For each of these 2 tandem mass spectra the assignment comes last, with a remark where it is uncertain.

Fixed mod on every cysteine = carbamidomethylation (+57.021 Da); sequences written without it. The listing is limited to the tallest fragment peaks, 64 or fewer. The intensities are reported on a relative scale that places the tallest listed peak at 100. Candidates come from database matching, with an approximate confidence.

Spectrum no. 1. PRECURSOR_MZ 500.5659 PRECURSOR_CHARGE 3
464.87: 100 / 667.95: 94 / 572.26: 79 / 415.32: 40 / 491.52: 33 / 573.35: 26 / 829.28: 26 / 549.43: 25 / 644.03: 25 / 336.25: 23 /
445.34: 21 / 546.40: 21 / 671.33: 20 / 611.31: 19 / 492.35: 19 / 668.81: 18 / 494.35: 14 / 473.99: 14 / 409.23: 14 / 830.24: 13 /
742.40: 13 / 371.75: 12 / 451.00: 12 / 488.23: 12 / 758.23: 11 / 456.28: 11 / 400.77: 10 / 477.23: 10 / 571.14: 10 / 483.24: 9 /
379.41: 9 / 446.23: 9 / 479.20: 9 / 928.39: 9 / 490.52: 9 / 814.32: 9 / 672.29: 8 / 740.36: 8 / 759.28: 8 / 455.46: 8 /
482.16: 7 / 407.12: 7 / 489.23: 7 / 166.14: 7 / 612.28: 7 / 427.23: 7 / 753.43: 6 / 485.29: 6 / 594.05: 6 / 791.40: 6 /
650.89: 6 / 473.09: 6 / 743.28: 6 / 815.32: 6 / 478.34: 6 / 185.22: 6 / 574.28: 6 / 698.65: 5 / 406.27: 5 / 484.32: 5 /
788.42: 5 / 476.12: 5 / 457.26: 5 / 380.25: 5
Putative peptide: DHGETAFAVYDKF (secure)
Modifications: none
Explained intensity: 58%
Protein: Tenascin (TNC, P24821)
Protein's organism: Homo sapiens
Peak labels: [(166.14, "y1"), (409.23, "y3"), (572.26, "y4"), (671.33, "y5"), (336.25, "y5(2+)"), (742.40, "y6"), (371.75, "y6(2+)"), (445.34, "y7(2+)"), (611.31, "b6"), (758.23, "b7"), (829.28, "b8"), (415.32, "b8(2+)"), (928.39, "b9"), (464.87, "b9(2+)"), (546.40, "b10(2+)"), (667.95, "b12(2+)"), (406.27, "b8-H2O(2+)"), (573.35, "y4+i"), (612.28, "b6+i"), (672.29, "y5+i"), (743.28, "y6+i"), (830.24, "b8+i")]

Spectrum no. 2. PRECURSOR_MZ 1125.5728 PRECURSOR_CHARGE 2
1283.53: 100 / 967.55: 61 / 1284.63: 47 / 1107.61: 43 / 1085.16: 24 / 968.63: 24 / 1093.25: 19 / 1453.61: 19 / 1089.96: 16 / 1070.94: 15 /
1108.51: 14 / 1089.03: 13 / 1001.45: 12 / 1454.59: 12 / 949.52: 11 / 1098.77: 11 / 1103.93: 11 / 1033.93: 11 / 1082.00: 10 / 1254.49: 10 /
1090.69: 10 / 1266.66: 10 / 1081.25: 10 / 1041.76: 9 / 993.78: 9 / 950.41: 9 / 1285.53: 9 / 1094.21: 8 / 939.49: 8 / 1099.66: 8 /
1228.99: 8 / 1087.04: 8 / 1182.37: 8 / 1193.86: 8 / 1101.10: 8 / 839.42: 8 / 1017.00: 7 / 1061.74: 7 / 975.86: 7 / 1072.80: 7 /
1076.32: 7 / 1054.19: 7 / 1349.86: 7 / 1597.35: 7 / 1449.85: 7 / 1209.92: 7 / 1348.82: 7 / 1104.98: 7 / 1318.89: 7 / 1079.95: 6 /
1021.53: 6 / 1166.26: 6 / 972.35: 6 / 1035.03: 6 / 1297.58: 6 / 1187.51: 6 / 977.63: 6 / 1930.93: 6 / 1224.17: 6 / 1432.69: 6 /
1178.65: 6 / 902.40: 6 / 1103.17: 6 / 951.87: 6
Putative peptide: ILVQDDLGLPNGLTFDAFSSQ (favoured)
Peak labels: [(902.40, "y8"), (1283.53, "y12"), (1453.61, "y14"), (967.55, "b9"), (1178.65, "b11"), (1348.82, "b13"), (1449.85, "b14"), (949.52, "b9-H2O"), (1432.69, "b14-NH3"), (939.49, "a9"), (968.63, "b9+i"), (1284.63, "y12+i"), (1349.86, "b13+i"), (1454.59, "y14+i")]

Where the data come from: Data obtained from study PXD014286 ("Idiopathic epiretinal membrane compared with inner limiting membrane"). The sample was taken from Homo sapiens. The study compares the proteome of epiretinal membranes from patients with idiopathic epiretinal membrane against the inner limiting membrane from patients with idiopathic macular hole, using label-free nLC-MS/MS. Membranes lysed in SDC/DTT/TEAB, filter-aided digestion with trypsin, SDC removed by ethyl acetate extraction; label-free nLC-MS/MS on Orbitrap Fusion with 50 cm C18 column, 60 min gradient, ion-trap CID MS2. Proteolysis was carried out with trypsin. Spectra were acquired by CID fragmentation; the instrument was Orbitrap Fusion. The fragment scans are low resolution (about ±0.5 m/z).